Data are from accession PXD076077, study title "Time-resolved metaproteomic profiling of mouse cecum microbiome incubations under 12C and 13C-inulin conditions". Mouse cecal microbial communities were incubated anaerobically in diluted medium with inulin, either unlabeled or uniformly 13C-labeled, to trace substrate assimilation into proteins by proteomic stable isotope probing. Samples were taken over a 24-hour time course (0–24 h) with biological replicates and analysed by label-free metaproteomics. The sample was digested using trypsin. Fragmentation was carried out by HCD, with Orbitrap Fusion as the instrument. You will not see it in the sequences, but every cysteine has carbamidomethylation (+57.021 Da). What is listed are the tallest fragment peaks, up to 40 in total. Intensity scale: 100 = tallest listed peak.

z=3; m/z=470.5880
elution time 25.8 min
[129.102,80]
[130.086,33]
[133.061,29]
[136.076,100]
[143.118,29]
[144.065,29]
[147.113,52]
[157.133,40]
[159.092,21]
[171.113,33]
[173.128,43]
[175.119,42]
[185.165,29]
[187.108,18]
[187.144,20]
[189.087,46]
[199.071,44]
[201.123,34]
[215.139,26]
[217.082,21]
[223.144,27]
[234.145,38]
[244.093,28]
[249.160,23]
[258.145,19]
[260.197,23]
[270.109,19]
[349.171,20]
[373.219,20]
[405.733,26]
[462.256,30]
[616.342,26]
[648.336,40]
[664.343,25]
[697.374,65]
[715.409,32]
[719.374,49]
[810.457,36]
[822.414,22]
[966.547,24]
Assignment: DQTVGVIGTGHIGR
Estimated probability: 90%
Runners-up: none found
PTMs: none; Monoisotopic mass: 1408.7423 Da; Error: -0.1 ppm; Explained intensity: 16%; Cleavages seen: 5 of 13; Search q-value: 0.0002; Order taken from the database: D1-Q2, T3-V4, G5-V6, G8-G13
Fragment assignments: y1 175.12; y7 697.37; y8 810.46; y8(2+) 405.73; y10 966.55; b2 244.09